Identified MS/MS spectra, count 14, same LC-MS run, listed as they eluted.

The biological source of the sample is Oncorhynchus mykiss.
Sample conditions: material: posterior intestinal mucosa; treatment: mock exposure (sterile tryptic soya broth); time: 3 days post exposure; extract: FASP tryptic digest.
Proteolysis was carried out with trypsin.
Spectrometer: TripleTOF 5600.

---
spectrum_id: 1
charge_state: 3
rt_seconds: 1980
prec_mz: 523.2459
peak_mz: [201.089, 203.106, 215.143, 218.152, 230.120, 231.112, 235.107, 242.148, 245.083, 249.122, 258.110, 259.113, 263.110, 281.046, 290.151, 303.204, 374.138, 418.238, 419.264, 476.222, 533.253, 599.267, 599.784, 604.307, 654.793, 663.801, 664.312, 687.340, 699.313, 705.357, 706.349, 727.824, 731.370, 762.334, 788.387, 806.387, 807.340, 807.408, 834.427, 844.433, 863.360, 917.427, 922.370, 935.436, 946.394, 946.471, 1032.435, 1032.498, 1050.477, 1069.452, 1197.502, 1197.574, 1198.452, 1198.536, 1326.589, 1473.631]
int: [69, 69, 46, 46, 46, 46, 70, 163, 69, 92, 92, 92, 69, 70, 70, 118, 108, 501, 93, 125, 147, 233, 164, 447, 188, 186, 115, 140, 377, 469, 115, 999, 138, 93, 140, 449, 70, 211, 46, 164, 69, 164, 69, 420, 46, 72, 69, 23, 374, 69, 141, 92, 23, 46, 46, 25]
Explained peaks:
418.238  y3 +DRK
604.307  y5 +AD
705.357  y6 +T
806.387  y7 +T
935.436  y8 +E
1050.477  y9 +D
599.267  y10^2+ +F
1326.589  y11 +E
663.801  y11^2+
699.313  y12^2+ +A
727.824  y13^2+ +G
242.148  b3 +LGA
762.334  b7
687.340  y6-H2O
788.387  y7-H2O
917.427  y8-H2O
654.793  y11-H2O^2+
201.089  internal AE
258.110  internal GAE
Rank 1: LGAEFDETTADDRK
How sure: almost certain, 99%

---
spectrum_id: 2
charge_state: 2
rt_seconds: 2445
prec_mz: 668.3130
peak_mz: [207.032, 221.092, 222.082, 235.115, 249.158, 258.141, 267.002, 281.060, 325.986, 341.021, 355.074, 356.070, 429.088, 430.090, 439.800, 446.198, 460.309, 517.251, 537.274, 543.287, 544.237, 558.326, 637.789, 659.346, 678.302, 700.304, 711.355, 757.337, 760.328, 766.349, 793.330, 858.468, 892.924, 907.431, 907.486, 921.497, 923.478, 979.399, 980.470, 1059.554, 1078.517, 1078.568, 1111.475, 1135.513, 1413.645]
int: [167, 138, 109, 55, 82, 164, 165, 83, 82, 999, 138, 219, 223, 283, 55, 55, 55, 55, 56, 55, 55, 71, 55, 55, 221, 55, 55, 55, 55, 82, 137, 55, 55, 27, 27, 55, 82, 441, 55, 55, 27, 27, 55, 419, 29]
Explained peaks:
678.302  y6
793.330  y7 +D
979.399  y8 +W
1135.513  y10 +GV
258.141  b3 +TVG
543.287  b5 +VW
Rank 1: TVGVWDSETGER
How sure: highly likely, 90%

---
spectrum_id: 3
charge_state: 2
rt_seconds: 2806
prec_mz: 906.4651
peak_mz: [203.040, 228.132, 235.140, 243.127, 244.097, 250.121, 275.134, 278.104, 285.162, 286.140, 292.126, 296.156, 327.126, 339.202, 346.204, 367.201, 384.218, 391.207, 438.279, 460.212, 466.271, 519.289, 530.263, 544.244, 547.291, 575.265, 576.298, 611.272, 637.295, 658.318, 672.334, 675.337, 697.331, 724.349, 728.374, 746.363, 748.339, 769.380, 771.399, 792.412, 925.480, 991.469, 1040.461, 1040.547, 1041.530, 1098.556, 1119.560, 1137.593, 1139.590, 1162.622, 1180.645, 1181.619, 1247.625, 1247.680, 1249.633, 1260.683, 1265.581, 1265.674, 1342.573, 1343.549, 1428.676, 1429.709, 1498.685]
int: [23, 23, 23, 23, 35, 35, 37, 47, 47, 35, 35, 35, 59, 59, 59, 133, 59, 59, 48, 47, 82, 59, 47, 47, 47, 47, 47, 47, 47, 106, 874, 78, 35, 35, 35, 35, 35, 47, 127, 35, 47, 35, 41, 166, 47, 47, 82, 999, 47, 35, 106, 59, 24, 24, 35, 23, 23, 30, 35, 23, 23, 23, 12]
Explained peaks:
346.204  y3 +QAK
672.334  y7
771.399  y8 +V
1040.547  y11 +PTA
1137.593  y12 +P
384.218  b4
547.291  b5 +Y
675.337  b6 +Q
1041.530  b10
925.480  y10-H2O
1119.560  y12-H2O
1247.625  y13-H2O
367.201  b4-NH3
530.263  b5-NH3
658.318  b6-NH3
519.289  a5
228.132  internal IN
292.126  internal YQ
Rank 1: VGINYQPPTAVPGGDQAK
How sure: highly likely, 90%

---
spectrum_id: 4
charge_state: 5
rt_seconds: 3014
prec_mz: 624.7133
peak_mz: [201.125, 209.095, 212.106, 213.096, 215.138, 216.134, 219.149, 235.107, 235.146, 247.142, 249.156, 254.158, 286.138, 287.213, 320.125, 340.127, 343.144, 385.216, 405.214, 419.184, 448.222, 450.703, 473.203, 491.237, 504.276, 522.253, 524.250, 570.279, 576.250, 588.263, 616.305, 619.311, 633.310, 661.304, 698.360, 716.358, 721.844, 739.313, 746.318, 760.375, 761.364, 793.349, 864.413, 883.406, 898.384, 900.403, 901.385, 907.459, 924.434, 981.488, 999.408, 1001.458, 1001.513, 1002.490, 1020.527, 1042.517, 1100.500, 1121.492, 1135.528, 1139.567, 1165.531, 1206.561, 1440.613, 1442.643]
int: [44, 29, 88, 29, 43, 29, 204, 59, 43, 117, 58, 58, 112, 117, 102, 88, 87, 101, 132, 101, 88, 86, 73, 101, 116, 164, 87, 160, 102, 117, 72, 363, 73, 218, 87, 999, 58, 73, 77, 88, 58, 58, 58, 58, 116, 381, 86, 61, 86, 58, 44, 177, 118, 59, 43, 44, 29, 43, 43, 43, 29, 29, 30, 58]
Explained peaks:
746.318  y6
900.403  y8 +PG
450.703  y8^2+
1001.458  y9 +T
1100.500  y10 +V
1442.643  y13 +PNM
1042.517  y19^2+
524.250  b5
661.304  b6 +H
760.375  b7 +V
1001.513  b18-H2O^2+
633.310  a6
340.127  internal SDH
343.144  internal PNM
Rank 1: ALSDHHVYLEGTLLKPNMVTPGHSC(+57.02)SQK
How sure: highly likely, 90%

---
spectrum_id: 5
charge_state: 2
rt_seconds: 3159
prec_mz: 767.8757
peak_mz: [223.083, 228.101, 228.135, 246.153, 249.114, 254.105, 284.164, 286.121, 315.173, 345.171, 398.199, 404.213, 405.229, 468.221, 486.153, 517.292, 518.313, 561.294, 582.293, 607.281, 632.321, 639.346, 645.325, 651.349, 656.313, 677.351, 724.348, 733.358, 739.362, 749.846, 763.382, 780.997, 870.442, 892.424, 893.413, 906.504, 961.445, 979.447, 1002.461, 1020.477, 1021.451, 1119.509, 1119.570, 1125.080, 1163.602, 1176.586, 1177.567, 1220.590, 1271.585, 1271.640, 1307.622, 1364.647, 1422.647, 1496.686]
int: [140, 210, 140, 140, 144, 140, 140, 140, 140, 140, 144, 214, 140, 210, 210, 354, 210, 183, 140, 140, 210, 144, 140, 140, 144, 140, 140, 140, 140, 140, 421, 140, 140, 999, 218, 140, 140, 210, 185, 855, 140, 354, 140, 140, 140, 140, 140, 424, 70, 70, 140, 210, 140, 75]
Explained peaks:
246.153  y2 +AR
763.382  y7
892.424  y8 +E
1020.477  y9 +Q
1220.590  y11 +TV
1307.622  y12 +S
1364.647  y13 +G
739.362  y14^2+ +L
228.135  b3 +GLG
1002.461  y9-H2O
398.199  b5-H2O
1271.585  b13-H2O
Rank 1: GLGSTVQEMDLTGAR
How sure: almost certain, 99%

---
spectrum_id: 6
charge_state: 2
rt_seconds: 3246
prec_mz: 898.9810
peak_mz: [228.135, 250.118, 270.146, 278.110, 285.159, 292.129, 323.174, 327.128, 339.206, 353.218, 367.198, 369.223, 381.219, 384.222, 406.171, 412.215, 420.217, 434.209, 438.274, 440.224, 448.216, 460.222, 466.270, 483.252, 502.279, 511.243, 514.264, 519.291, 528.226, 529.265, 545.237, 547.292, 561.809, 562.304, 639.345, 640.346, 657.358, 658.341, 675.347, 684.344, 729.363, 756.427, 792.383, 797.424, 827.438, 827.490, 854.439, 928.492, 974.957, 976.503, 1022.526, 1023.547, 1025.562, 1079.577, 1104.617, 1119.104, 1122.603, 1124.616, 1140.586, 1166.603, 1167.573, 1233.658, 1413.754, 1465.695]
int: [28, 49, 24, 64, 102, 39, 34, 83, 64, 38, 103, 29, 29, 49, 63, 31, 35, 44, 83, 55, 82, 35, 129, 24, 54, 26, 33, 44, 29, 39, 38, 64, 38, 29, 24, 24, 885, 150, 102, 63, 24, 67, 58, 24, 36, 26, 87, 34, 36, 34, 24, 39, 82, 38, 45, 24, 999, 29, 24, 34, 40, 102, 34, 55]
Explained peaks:
657.358  y7
756.427  y8 +V
928.492  y10 +TA
1025.562  y11 +P
1122.603  y12 +P
561.809  y12^2+
1413.754  y14 +YQ
384.222  b4
547.292  b5 +Y
675.347  b6 +Q
1140.586  b11
639.345  y7-H2O
1104.617  y12-H2O
1233.658  y13-NH3
367.198  b4-NH3
519.291  a5
228.135  internal IN
270.146  internal PTA
292.129  internal YQ
323.174  internal QPP
327.128  internal PGGD
406.171  internal NYQ
448.216  internal GINY
466.270  internal PPTAV
Rank 1: VGINYQPPTAVPGGDLAK
How sure: highly likely, 90%

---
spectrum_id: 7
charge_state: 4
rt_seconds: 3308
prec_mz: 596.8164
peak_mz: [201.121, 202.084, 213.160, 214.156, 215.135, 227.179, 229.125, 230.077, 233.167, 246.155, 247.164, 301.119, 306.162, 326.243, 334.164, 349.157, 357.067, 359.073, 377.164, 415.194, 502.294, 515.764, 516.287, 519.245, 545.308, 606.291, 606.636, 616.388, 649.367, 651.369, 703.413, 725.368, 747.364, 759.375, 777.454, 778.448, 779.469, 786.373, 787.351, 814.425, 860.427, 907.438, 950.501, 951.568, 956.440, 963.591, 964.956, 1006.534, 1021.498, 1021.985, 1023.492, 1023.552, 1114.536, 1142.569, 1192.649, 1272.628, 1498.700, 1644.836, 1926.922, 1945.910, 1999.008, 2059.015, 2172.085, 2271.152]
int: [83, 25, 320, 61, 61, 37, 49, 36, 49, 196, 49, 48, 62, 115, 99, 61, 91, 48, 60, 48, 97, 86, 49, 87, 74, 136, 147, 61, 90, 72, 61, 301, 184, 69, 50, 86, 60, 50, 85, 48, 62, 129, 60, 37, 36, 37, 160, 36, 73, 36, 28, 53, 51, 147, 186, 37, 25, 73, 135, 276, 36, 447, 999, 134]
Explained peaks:
246.155  y2 +AR
545.308  y5 +VAE
515.764  y9^2+
1644.836  y14
606.291  y16^3+ +GD
1945.910  y17 +E
2059.015  y18 +L
2172.085  y19 +I
2271.152  y20 +V
213.160  b2 +LV
326.243  b3 +I
229.125  y2-NH3
964.956  y17-NH3^2+
1021.498  y18-NH3^2+
415.194  internal EER
Rank 1: LVILEGDLERSEERAEVAEAR
How sure: highly likely, 90%

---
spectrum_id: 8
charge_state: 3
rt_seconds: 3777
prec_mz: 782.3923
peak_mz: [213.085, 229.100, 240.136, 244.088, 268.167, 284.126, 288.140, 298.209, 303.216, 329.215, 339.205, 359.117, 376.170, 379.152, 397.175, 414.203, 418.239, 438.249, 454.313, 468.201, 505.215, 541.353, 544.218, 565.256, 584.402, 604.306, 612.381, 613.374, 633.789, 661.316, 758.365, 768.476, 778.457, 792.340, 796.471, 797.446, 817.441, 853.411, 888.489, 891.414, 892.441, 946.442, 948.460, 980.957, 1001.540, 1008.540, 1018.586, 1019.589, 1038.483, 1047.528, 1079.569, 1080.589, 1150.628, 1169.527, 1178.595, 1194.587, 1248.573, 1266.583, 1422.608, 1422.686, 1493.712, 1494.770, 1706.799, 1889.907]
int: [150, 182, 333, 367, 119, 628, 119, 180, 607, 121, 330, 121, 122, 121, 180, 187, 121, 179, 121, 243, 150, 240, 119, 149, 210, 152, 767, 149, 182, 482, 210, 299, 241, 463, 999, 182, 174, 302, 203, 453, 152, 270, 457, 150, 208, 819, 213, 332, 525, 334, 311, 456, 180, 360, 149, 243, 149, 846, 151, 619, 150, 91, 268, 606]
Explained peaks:
661.316  y6
792.340  y7 +M
891.414  y8 +V
1038.483  y9 +F
1169.527  y10 +M
1266.583  y11 +P
633.789  y11^2+
946.442  y18^2+
454.313  b4
541.353  b5 +S
612.381  b6 +A
796.471  b8 +PS
1008.540  b10 +PD
1079.569  b11 +A
1248.573  y11-H2O
778.457  b8-H2O
298.209  internal VVV
359.117  internal NED
376.170  internal PMF
565.256  internal PSPDAP
Rank 1: RVVVSAPSPDAPMFVMGVNEDK
How sure: almost certain, 99%

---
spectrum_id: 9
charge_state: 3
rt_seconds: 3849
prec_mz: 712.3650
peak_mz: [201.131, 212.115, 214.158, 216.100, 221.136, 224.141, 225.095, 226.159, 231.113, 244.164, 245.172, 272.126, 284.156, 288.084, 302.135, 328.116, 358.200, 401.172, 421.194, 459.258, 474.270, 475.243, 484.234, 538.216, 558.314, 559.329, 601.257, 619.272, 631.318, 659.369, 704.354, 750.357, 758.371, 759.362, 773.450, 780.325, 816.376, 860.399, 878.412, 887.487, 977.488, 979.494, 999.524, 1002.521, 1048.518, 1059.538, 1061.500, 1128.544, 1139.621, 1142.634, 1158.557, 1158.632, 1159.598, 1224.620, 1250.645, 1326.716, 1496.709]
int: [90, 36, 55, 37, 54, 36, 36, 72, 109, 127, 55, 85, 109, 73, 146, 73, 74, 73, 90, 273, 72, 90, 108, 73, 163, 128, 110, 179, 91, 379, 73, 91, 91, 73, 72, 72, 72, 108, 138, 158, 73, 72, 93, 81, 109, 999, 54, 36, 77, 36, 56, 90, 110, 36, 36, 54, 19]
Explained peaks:
244.164  y2 +PK
358.200  y3 +N
459.258  y4 +T
558.314  y5 +V
659.369  y6 +T
887.487  y8 +DL
1002.521  y9 +D
1059.538  y10 +G
750.357  b7
878.412  b8 +Q
977.488  b9 +V
231.113  b2-H2O
619.272  b6-H2O
860.399  b8-H2O
302.135  internal TAE
Rank 1: FTAETSIQVVGDDLTVTNPK
How sure: almost certain, 99%

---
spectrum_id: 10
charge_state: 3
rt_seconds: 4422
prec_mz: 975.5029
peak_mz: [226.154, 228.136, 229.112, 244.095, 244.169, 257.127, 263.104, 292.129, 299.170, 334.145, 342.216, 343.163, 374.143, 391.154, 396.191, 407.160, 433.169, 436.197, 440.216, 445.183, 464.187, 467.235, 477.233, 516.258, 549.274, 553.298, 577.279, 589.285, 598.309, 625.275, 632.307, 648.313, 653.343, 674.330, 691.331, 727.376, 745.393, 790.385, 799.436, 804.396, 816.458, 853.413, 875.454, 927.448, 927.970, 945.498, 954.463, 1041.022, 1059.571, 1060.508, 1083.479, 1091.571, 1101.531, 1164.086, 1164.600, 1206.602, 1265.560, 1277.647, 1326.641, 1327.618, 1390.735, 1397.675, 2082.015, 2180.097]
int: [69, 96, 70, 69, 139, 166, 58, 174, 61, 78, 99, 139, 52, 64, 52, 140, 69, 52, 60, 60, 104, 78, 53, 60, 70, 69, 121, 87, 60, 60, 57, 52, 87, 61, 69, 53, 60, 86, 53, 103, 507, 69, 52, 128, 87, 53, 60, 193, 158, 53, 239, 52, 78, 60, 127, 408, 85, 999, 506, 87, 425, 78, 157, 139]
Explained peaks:
816.458  y8
945.498  y9 +E
1206.602  y11 +FN
1277.647  y12 +A
1390.735  y13 +I
927.448  y18^2+
1041.022  y21^2+ +GGI
2180.097  y22 +V
1164.086  y23^2+ +F
257.127  b4
598.309  b7 +IDL
745.393  b8 +F
799.436  y8-NH3
727.376  b8-H2O
228.136  internal GGI
299.170  internal AGGI
343.163  internal GGID
Rank 1: AAGGIDLFVGGIGPDGHIAFNEPGSSLLSR
How sure: highly likely, 90%

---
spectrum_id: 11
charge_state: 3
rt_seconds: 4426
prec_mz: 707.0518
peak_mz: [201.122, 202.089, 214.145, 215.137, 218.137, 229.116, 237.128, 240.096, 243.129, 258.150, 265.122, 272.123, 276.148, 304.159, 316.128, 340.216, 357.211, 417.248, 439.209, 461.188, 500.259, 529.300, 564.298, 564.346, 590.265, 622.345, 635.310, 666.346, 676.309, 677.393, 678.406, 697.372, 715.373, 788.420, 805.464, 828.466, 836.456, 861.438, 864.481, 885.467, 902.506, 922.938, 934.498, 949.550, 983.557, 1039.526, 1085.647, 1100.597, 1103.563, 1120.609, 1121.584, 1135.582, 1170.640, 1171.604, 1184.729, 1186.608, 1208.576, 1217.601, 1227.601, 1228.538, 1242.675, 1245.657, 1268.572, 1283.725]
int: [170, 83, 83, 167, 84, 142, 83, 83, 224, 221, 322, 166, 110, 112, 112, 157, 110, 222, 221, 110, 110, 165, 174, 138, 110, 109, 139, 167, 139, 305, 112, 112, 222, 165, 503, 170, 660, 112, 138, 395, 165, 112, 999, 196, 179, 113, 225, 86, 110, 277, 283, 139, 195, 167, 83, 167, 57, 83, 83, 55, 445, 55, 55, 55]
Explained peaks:
666.346  y5
836.456  y7 +GL
949.550  y8 +L
1135.582  y10 +DA
529.300  b5
715.373  b6 +W
828.466  b7 +L
885.467  b8 +G
258.150  y2-H2O
697.372  b6-H2O
272.123  internal GVD
Rank 1: KGTELWLGVDALGLNIYEK
How sure: highly likely, 90%

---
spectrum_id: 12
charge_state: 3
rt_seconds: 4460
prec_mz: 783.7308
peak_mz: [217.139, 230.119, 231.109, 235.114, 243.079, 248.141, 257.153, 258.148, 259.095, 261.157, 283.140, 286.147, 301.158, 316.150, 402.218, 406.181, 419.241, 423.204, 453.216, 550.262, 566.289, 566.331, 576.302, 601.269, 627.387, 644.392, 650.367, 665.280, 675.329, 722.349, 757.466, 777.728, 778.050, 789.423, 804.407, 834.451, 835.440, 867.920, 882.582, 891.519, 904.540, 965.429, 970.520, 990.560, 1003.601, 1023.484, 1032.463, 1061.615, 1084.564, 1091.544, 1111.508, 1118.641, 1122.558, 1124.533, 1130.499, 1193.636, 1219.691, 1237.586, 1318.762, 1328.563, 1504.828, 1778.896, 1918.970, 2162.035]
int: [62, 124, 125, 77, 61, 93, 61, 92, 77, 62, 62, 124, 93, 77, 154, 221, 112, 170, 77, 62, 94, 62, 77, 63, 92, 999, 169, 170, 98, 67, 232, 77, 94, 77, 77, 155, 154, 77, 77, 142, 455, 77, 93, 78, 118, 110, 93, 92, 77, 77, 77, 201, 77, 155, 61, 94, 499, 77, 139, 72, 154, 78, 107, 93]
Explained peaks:
419.241  y3 +PFR
644.392  y5 +PK
757.466  y6 +I
904.540  y7 +F
1003.601  y8 +V
1118.641  y9 +D
1219.691  y10 +T
1318.762  y11 +V
1504.828  y13 +GE
834.451  y14^2+ +Y
423.204  b3 +QFF
1130.499  b9
402.218  y3-NH3
1778.896  y15-NH3
406.181  b3-NH3
665.280  b5-NH3
1328.563  b11-H2O
248.141  a2
777.728  p-H2O^3+
778.050  p-NH3^3+
316.150  internal VTD
Rank 1: QFFMQYGEVTDVFIPKPFR
How sure: almost certain, 99%

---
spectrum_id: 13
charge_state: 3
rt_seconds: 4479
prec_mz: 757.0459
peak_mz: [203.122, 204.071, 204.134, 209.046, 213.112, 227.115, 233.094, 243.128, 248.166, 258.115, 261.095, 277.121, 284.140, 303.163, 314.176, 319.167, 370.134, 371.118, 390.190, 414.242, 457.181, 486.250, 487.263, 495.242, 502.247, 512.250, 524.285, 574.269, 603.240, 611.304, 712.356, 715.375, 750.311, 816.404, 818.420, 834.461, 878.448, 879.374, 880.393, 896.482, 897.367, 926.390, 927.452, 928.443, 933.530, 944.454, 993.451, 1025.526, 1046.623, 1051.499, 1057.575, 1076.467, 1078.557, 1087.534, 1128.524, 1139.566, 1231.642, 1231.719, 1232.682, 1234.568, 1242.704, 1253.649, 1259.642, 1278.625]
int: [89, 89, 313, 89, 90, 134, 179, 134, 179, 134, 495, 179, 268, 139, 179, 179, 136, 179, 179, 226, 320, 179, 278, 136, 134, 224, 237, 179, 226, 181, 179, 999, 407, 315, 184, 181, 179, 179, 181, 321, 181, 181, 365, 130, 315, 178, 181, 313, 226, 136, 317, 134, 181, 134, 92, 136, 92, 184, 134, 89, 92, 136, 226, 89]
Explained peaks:
204.134  y2 +GK
319.167  y3 +D
715.375  y6 +PWL
1057.575  y9 +IQT
1259.642  y11 +TT
603.240  b6
750.311  b7 +F
897.367  b8 +F
414.242  y4-H2O
927.452  y8-NH3
370.134  b4-H2O
371.118  b4-NH3
879.374  b8-H2O
512.250  internal PWLD
Rank 1: DTNGSQFFITTIQTPWLDGK
How sure: highly likely, 90%

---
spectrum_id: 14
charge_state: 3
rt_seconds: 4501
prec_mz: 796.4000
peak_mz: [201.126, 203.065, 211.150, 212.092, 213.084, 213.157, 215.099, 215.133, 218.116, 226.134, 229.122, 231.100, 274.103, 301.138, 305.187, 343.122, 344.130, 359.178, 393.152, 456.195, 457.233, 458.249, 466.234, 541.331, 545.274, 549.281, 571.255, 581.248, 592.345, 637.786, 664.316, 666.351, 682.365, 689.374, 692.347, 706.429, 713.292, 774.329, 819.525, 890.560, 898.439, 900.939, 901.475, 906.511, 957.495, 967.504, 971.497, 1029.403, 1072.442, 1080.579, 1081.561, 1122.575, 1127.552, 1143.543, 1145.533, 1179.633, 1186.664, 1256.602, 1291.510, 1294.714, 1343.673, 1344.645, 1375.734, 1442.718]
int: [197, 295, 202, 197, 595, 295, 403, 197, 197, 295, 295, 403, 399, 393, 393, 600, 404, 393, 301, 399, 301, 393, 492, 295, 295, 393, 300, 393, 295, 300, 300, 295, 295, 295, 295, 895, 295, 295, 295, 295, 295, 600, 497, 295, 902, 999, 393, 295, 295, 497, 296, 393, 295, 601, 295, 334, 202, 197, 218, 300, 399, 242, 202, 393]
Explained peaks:
466.234  y4
971.497  y8
1143.543  y10 +GD
1256.602  y11 +I
1343.673  y12 +S
1442.718  y13 +V
900.939  y17^2+
957.495  y18^2+ +L
203.065  b2 +SD
274.103  b3 +A
343.122  b4-H2O
Rank 1: SDASILGGMIVSIGDKYVDMSTK
How sure: highly likely, 90%